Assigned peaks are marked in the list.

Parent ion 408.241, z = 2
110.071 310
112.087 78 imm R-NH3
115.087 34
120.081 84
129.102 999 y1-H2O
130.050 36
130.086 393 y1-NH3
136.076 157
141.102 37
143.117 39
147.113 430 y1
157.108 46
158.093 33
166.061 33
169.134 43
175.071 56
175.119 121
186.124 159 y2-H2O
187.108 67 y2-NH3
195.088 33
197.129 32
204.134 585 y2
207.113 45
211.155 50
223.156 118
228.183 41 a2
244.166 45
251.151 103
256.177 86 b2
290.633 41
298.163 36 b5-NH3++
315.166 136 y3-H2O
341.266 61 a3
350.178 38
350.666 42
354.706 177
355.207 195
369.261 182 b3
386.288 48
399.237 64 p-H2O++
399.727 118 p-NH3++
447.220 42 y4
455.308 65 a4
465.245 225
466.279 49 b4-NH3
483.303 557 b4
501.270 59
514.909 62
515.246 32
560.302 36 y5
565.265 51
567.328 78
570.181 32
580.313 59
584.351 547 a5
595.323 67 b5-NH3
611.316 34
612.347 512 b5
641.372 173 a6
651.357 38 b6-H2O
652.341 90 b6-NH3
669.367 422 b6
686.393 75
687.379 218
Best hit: RVLNEGK
How sure: 99%
Mods: none
Molecular formula: C34H62N12O11
Share of listed intensity explained: 67%
Backbone bonds with an ion: 5 of 6
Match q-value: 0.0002
Order not shown by the fragments: R1-V2

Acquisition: Peptides were generated by digestion with trypsin. Instrument used: Orbitrap Exploris 480. Fragmentation used: HCD.